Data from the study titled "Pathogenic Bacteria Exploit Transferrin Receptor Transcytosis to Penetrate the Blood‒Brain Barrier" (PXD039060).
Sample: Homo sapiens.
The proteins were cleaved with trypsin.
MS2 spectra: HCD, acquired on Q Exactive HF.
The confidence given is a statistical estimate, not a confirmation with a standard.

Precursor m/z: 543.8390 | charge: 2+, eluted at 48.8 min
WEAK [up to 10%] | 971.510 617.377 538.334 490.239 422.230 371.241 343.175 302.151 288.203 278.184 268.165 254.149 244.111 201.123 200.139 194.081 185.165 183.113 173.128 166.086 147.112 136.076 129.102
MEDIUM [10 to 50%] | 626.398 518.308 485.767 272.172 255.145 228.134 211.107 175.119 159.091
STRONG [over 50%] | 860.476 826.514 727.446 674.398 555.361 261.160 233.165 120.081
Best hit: FLVTAPGIIR
How sure: 0.99
Could also be: -
Modifications: none
Elemental formula: C52H87N13O12
Matched intensity: 57%
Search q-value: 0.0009
Protein match: CD109 antigen (CD109, Q6YHK3)
Position in protein: 28-37
Taxon: Homo sapiens
Marked peaks: y1 = 175.119, y2 = 288.203, y5 = 555.361, y5++ = 278.184, y6 = 626.398, y7 = 727.446, y8 = 826.514, b2 = 261.160, y5-NH3 = 538.334, a2 = 233.165, VT-CO internal = 173.128, VT-H2O internal = 183.113, VT internal = 201.123, PGI internal = 268.165, imm. F = 120.081